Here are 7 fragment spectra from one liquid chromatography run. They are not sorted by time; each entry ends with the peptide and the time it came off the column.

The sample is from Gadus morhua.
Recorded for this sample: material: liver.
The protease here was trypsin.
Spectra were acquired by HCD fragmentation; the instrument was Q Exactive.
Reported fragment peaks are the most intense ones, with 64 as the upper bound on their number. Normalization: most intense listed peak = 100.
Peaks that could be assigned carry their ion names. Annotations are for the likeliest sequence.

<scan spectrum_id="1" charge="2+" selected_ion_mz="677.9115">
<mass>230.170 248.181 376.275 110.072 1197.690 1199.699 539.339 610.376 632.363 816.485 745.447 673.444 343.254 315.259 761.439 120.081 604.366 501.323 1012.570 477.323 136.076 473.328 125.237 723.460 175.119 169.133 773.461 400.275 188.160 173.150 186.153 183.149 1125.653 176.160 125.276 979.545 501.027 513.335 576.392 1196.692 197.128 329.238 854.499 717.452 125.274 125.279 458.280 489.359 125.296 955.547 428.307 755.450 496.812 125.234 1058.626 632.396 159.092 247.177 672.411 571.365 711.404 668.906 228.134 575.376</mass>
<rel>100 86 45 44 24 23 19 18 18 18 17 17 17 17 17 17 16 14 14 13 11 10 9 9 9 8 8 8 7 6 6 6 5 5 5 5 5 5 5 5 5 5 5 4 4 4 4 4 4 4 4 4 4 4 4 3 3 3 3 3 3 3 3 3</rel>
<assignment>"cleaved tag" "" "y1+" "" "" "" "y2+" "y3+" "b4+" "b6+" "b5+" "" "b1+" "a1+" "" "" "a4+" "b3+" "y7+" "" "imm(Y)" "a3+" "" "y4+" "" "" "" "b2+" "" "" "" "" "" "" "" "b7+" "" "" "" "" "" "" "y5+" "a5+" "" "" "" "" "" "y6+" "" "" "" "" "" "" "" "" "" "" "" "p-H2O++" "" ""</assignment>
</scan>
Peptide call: [+229.1629]-LGTMLAYK[+229.1629]
Confidence: 0.99
RT: 66.0 min

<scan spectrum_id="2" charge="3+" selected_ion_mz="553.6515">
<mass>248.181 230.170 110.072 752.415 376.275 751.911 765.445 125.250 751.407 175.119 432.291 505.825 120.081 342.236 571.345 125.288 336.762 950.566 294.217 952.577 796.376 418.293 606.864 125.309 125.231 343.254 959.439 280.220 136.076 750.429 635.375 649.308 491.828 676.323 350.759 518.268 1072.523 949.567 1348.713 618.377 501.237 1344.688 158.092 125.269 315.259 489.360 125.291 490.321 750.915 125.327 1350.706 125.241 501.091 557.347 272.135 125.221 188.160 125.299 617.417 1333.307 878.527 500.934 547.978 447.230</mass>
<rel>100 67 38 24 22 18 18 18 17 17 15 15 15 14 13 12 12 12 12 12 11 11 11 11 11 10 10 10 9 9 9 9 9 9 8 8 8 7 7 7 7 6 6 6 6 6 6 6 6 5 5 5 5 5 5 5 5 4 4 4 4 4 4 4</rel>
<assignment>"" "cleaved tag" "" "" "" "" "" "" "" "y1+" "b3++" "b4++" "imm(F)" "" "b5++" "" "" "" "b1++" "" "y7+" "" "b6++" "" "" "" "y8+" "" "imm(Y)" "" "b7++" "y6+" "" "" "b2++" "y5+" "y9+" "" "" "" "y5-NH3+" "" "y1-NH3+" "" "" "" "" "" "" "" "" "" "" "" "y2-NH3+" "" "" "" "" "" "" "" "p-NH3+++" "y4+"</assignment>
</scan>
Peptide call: [+229.1629]-K[+229.1629]IYFMAGTNR
Confidence: 0.99
RT: 47.1 min

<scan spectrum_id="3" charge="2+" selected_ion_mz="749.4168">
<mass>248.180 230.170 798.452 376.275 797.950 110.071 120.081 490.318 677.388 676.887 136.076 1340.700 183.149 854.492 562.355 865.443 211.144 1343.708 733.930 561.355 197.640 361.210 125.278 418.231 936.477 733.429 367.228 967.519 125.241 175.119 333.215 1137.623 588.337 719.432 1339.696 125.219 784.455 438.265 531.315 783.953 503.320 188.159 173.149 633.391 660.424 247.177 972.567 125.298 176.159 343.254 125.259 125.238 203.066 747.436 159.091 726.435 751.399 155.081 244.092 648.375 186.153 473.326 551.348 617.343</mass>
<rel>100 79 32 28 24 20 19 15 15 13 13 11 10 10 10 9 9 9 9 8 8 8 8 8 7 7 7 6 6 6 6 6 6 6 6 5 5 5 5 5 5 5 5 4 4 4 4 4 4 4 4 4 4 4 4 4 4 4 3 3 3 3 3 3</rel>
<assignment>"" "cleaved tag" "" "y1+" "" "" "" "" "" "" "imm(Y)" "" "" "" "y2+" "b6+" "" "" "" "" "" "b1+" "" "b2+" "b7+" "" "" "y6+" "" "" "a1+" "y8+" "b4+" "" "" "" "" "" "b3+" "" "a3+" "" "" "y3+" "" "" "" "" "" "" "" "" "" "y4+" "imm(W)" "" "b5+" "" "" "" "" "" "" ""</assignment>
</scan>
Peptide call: [+229.1629]-MGLGYNAWK[+229.1629]
Confidence: 0.99
RT: 64.0 min

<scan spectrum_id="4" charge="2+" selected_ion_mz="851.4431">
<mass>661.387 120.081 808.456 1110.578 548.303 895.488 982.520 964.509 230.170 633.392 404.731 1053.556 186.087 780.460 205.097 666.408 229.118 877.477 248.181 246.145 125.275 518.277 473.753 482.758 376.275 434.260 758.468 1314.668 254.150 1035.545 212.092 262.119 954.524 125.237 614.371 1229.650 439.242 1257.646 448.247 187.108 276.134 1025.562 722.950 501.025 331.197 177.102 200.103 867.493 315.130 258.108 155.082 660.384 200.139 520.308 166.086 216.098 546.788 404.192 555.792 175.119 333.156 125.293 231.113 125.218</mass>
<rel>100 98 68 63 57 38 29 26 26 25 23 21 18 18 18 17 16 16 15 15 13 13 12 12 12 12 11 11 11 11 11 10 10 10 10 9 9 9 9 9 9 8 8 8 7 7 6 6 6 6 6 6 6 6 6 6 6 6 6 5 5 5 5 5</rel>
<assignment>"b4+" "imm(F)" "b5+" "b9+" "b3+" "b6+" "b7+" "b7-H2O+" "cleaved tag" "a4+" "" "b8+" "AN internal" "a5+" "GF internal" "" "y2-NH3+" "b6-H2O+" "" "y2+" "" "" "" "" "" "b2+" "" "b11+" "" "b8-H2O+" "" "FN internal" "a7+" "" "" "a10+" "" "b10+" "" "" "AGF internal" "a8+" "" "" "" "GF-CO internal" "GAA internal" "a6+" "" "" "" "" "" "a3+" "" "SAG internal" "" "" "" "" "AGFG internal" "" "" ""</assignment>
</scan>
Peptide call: [+229.1629]-GFNLFSSAGFGAANL
Confidence: 0.99
RT: 89.9 min

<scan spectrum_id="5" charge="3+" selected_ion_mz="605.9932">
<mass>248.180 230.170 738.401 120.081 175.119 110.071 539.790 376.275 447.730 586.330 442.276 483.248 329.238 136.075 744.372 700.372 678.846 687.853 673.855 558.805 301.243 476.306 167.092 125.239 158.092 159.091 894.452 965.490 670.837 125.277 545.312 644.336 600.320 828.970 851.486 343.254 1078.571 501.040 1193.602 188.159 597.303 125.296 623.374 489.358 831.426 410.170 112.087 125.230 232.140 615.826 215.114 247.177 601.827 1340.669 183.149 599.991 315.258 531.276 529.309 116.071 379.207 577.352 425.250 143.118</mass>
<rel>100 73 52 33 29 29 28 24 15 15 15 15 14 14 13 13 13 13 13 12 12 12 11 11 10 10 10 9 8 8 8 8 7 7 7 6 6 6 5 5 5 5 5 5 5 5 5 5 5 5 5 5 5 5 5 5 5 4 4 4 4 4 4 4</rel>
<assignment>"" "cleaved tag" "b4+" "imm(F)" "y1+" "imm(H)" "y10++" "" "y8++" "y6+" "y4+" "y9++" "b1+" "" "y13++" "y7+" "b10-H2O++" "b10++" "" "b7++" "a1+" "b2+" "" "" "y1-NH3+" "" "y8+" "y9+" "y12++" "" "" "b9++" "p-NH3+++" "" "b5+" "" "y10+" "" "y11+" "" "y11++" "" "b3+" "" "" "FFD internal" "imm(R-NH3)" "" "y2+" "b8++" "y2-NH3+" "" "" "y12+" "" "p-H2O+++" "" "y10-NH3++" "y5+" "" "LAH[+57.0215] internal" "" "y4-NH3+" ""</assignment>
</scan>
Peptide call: [+229.1629]-VFFDLAH[+57.0215]NGSPLGR
Confidence: 0.90
RT: 68.0 min

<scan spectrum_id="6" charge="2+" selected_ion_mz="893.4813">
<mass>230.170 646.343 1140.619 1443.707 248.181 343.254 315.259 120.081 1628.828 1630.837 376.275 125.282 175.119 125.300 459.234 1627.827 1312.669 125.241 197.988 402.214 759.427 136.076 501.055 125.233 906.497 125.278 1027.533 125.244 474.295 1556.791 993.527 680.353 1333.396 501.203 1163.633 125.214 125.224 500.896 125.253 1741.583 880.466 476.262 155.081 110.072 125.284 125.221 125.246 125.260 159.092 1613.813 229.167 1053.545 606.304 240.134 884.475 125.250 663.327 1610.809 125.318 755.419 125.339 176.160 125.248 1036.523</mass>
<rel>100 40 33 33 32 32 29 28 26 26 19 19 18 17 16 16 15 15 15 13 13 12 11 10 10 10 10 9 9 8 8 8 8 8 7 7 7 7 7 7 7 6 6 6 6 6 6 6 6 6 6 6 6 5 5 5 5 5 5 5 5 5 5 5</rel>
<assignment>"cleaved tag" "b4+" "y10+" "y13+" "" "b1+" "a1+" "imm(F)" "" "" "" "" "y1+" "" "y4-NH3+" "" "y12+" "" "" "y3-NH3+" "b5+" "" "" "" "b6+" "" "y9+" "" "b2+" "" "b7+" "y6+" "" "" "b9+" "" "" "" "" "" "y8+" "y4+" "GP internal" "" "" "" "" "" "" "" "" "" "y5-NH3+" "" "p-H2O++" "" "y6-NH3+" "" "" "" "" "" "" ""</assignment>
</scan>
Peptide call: [+229.1629]-IMGDIFSLGFGPFR
Confidence: 0.99
RT: 92.2 min

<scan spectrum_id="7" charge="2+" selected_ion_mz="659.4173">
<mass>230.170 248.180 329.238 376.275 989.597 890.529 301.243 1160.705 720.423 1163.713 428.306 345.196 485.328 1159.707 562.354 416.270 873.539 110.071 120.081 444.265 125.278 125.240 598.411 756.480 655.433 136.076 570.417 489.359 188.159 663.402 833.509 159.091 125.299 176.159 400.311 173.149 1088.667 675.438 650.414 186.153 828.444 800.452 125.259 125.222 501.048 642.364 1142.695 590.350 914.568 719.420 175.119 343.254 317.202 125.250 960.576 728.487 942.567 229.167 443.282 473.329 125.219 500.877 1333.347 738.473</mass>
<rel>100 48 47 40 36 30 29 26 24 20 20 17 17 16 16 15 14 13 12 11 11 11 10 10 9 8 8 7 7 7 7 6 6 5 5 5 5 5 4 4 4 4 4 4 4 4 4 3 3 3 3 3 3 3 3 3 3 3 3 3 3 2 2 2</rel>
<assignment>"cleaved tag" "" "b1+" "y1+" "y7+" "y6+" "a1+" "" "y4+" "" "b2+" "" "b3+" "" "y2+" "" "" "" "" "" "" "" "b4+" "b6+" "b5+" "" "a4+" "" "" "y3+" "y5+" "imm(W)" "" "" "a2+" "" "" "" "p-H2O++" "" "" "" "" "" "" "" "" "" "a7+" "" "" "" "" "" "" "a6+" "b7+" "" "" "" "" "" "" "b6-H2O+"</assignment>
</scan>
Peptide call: [+229.1629]-VVGLGTWK[+229.1629]
Confidence: 0.99
RT: 64.9 min